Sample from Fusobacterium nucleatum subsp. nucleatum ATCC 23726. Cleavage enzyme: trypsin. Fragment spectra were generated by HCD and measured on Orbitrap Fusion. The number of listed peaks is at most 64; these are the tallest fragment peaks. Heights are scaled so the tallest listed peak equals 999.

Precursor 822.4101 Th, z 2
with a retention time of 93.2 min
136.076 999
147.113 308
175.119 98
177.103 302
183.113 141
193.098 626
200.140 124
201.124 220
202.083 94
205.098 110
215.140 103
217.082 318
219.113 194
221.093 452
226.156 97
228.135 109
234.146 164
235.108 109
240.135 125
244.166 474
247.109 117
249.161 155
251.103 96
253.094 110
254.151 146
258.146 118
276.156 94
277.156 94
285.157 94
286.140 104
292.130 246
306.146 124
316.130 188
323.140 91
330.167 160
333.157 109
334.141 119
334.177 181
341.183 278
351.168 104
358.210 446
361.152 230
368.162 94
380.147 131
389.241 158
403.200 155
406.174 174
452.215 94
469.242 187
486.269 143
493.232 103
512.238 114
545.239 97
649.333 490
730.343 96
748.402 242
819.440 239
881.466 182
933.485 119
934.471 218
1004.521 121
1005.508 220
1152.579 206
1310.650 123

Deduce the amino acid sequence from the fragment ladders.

Precursor: m/z 822.4101; charge: 2+; neutral mass: 1642.806 Da.

y ladder from the C-terminus, baseline water + proton = 19.018:
y1 147.113: +128.095 = K
y2 244.166: +97.053 = P
y3 358.210: +114.044 = N
y4 486.269: +128.059 = Q
y5 649.333: +163.064 = Y
y6 748.402: +99.069 = V
y7 819.440: +71.038 = A
y8 934.471: +115.031 = maybe D
y9 1005.508: +71.037 = A
y10 1152.579: +147.071 = F
y12 1310.650: +158.071 = a gap that could be A + S, or G + T
Delta mass, final y ion to intact peptide (MH+): 333.16 = a gap that could be F + W

b ladder as read from the N-terminus, with a proton (1.007) as the base:
b2 221.093: +220.086 = a gap that could be G + Y
b3 334.177: +113.084 = L/I

That gives [gap 220.086]L[gap 158.071]FA[gap 115.031]AVYQNPK; these steps do not settle the rest. Any L could be I.

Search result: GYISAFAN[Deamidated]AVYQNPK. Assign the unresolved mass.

GY accounts for the 220.086 gap (calc. 220.085).
SA accounts for the 158.071 gap (calc. 158.069).
N[Deamidated] accounts for the 115.031 gap (calc. 115.027).
The whole peptide comes to 1642.799 Da, against 1642.806 measured.

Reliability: fairly confident
Fragment matches: [(147.11, "y1 +K"), (244.17, "y2 +P"), (358.21, "y3 +N"), (486.27, "y4 +Q"), (649.33, "y5 +Y"), (748.40, "y6 +V"), (819.44, "y7 +A"), (934.47, "y8 +N[Deamidated]"), (1005.51, "y9 +A"), (1152.58, "y10 +F"), (1310.65, "y12 +SA"), (221.09, "b2 +GY"), (334.18, "b3 +I"), (226.16, "y2-H2O"), (341.18, "y3-NH3"), (469.24, "y4-NH3"), (403.20, "b4-H2O"), (193.10, "a2"), (183.11, "int(IS-H2O)"), (201.12, "int(IS)"), (219.11, "int(AF)"), (249.16, "int(YI-CO)"), (277.16, "int(YI)"), (286.14, "int(N[Deamidated]AV)"), (292.13, "int(YQ)"), (306.15, "int(SAF)"), (334.14, "int(FAN[Deamidated])"), (406.17, "int(YQN)"), (136.08, "Y immonium")]